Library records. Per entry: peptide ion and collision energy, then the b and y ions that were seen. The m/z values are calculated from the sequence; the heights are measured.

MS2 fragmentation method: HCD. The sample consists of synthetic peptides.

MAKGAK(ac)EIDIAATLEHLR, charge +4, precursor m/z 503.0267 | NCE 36
910.510 = 10000 "y8"
839.473 = 9800 "y7"
768.436 = 9600 "y6"
554.305 = 7900 "y4"
667.389 = 6299 "y5"
425.262 = 5801 "y3"
758.387 = 4800 "b7"
629.344 = 3701 "b6"
455.759 = 3501 "y8^2"
175.119 = 2800 "y1"
384.722 = 2600 "y6^2"
420.240 = 2600 "y7^2"
288.203 = 1899 "y2"
459.238 = 1600 "b5"
986.498 = 1600 "b9"
334.198 = 1500 "y5^2"
315.176 = 1200 "b6^2"
1138.621 = 1100 "y10"
379.697 = 1000 "b7^2"
512.301 = 900 "y9^2"
1023.595 = 900 "y9"
203.085 = 800 "b2"
569.814 = 800 "y10^2"
388.201 = 500 "b4"
213.135 = 400 "y3^2"
493.752 = 300 "b9^2"
230.123 = 200 "b5^2"

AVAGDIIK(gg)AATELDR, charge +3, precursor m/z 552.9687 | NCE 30
775.394 = 10000 "y7"
171.113 = 7002 "b2"
633.320 = 6401 "y5"
704.357 = 6099 "y6"
1017.532 = 5298 "y8"
743.897 = 5098 "y13^2"
565.812 = 3601 "y9^2"
532.273 = 3000 "y4"
509.270 = 2700 "y8^2"
403.230 = 2000 "y3"
175.119 = 1899 "y1"
1130.616 = 1899 "y9"
242.150 = 1300 "b3"
290.146 = 1200 "y2"
622.354 = 1200 "y10^2"
527.282 = 1100 "b6"
708.378 = 1100 "y12^2"
414.198 = 800 "b5"
679.867 = 500 "y11^2"
793.431 = 400 "y14^2"
317.164 = 300 "y5^2"
640.366 = 300 "b7"
299.171 = 200 "b4"

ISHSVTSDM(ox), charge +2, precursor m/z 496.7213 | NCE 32
166.053 = 10000 "y1"
281.080 = 2800 "y2"
425.214 = 2500 "b4"
827.389 = 2100 "b8"
338.182 = 1700 "b3"
524.283 = 1300 "b5"
201.123 = 800 "b2"
625.330 = 800 "b6"
368.112 = 700 "y3"
414.198 = 400 "b8^2"
469.160 = 300 "y4"
712.362 = 300 "b7"

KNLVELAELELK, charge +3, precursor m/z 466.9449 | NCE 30
702.403 = 10000 "y6"
631.366 = 9902 "y5"
584.340 = 9702 "b5"
502.324 = 6401 "y4"
697.424 = 6099 "b6"
455.298 = 4399 "b4"
815.487 = 4299 "y7"
260.197 = 4199 "y2"
356.229 = 4099 "b3"
147.113 = 2300 "y1"
389.239 = 2300 "y3"
944.530 = 2200 "y8"
768.461 = 1600 "b7"
578.845 = 900 "y10^2"
351.705 = 800 "y6^2"
251.665 = 400 "y4^2"
292.674 = 400 "b5^2"
408.247 = 400 "y7^2"
897.504 = 400 "b8"

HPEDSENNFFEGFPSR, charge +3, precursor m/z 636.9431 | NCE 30
839.405 = 10000 "y7"
563.294 = 9302 "y5"
692.336 = 8599 "y6"
923.349 = 6099 "b8"
359.204 = 3601 "y3"
809.306 = 2400 "b7"
1070.417 = 2100 "b9"
175.119 = 1801 "y1"
235.119 = 1801 "b2"
566.221 = 1400 "b5"
462.178 = 1300 "b8^2"
695.263 = 1300 "b6"
506.272 = 1200 "y4"
535.712 = 600 "b9^2"
986.473 = 600 "y8"
479.188 = 400 "b4"

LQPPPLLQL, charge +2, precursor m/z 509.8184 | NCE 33
242.150 = 10000 "b2"
777.487 = 7202 "y7"
646.392 = 7002 "b6"
680.434 = 3101 "y6"
132.102 = 2200 "y1"
759.476 = 1801 "b7"
260.160 = 1700 "y2"
436.255 = 1000 "b4"
533.308 = 700 "b5"
887.535 = 700 "b8"
583.381 = 500 "y5"
373.245 = 400 "y3"
339.203 = 300 "b3"

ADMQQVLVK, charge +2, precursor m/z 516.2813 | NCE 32
246.181 = 10000 "y2"
147.113 = 7402 "y1"
714.451 = 4700 "y6"
586.392 = 4399 "y5"
845.491 = 3301 "y7"
187.071 = 2700 "b2"
359.265 = 2400 "y3"
423.249 = 2100 "y7^2"
458.334 = 1700 "y4"
960.518 = 1100 "y8"
673.297 = 500 "b6"
318.112 = 400 "b3"
357.729 = 400 "y6^2"
574.229 = 400 "b5"
446.170 = 300 "b4"
786.381 = 200 "b7"
480.763 = 100 "y8^2"

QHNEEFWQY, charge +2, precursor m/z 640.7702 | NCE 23
785.321 = 10000 "b6"
971.401 = 6699 "b7"
486.204 = 3899 "b7^2"
550.233 = 3899 "b8^2"
310.140 = 3401 "y2"
182.081 = 2100 "y1"
638.253 = 1899 "b5"
1099.459 = 1801 "b8"
496.219 = 1200 "y3"
266.125 = 300 "b2"
393.164 = 300 "b6^2"
509.210 = 300 "b4"
643.287 = 300 "y4"
380.168 = 200 "b3"

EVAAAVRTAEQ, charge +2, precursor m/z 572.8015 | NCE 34
916.485 = 10000 "y9"
774.410 = 6802 "y7"
845.448 = 5298 "y8"
703.373 = 4299 "y6"
229.118 = 3899 "b2"
147.076 = 3501 "y1"
604.305 = 2700 "y5"
300.155 = 1801 "b3"
998.527 = 800 "b10"
869.484 = 600 "b9"
371.193 = 500 "b4"
276.119 = 400 "y2"
442.230 = 300 "b5"
697.399 = 300 "b7"
448.204 = 200 "y4"
798.447 = 100 "b8"

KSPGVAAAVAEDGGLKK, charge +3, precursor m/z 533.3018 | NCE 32
817.441 = 10000 "y8"
682.388 = 8198 "b8"
691.886 = 6201 "y15^2"
746.404 = 4700 "y7"
617.362 = 3899 "y6"
611.351 = 3799 "b7"
502.335 = 2800 "y5"
916.510 = 2800 "y9"
781.457 = 2500 "b9"
409.224 = 2200 "y8^2"
341.698 = 2100 "b8^2"
540.314 = 2100 "b6"
735.402 = 1899 "y16^2"
306.179 = 1801 "b7^2"
987.547 = 1700 "y10"
216.134 = 1200 "b2"
275.208 = 1200 "y2"
458.759 = 1200 "y9^2"
1129.621 = 1200 "y12"
147.113 = 1100 "y1"
469.277 = 1100 "b5"
1058.584 = 1100 "y11"
313.187 = 1000 "b3"
251.671 = 700 "y5^2"
270.661 = 700 "b6^2"
643.359 = 700 "y14^2"
852.494 = 600 "b10"
391.232 = 500 "b9^2"
494.277 = 500 "y10^2"
565.314 = 500 "y12^2"
309.184 = 400 "y6^2"
373.706 = 400 "y7^2"
445.313 = 400 "y4"
529.796 = 400 "y11^2"
157.097 = 300 "b3^2"
370.208 = 300 "b4"
614.848 = 300 "y13^2"
726.396 = 300 "b16^2"
388.292 = 200 "y3"
1285.711 = 200 "y14"
426.751 = 100 "b10^2"

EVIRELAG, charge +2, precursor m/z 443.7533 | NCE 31
658.388 = 10000 "y6"
147.076 = 4561 "y2"
627.346 = 3684 "b5"
545.304 = 3157 "y5"
740.430 = 3157 "b6"
229.118 = 1053 "b2"
757.457 = 877 "y7"
498.303 = 702 "b4"
811.467 = 526 "b7"
260.160 = 351 "y3"
314.177 = 175 "b5^2"

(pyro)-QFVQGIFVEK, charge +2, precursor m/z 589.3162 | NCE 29
692.398 = 10000 "y6"
522.292 = 4800 "y4"
820.456 = 3501 "y7"
543.256 = 3401 "b5"
358.176 = 2500 "b3"
276.155 = 2000 "y2"
375.224 = 1600 "y3"
147.113 = 1100 "y1"
410.732 = 1000 "y7^2"
486.235 = 900 "b4"
635.376 = 900 "y5"
656.340 = 900 "b6"
460.266 = 700 "y8^2"
259.108 = 400 "b2"
919.525 = 300 "y8"

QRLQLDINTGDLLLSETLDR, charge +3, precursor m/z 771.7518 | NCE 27
720.352 = 10000 "y6"
833.436 = 9399 "y7"
627.826 = 6299 "b11^2"
684.367 = 4199 "b12^2"
946.520 = 3701 "y8"
633.320 = 2400 "y5"
740.910 = 2100 "b13^2"
754.421 = 1801 "b6"
504.278 = 1700 "y4"
867.505 = 1700 "b7"
1254.644 = 1600 "b11"
1231.653 = 1100 "y11"
541.801 = 1000 "b9^2"
981.548 = 1000 "b8"
290.146 = 800 "y2"
639.394 = 800 "b5"
1059.604 = 800 "y9"
1367.728 = 800 "b12"
175.119 = 700 "y1"
797.452 = 700 "b14^2"
403.230 = 600 "y3"
491.277 = 600 "b8^2"
1174.631 = 600 "y10"
526.310 = 500 "b4"
1332.701 = 400 "y12"
377.714 = 300 "b6^2"
417.222 = 300 "y7^2"
434.256 = 300 "b7^2"
570.312 = 300 "b10^2"
666.854 = 300 "y12^2"
840.968 = 300 "b15^2"
1480.812 = 300 "b13"
285.167 = 200 "b2"
398.251 = 200 "b3"
473.764 = 200 "y8^2"
1082.595 = 200 "b9"
1139.617 = 200 "b10"
1446.743 = 200 "y13"
530.306 = 100 "y9^2"
780.417 = 100 "y14^2"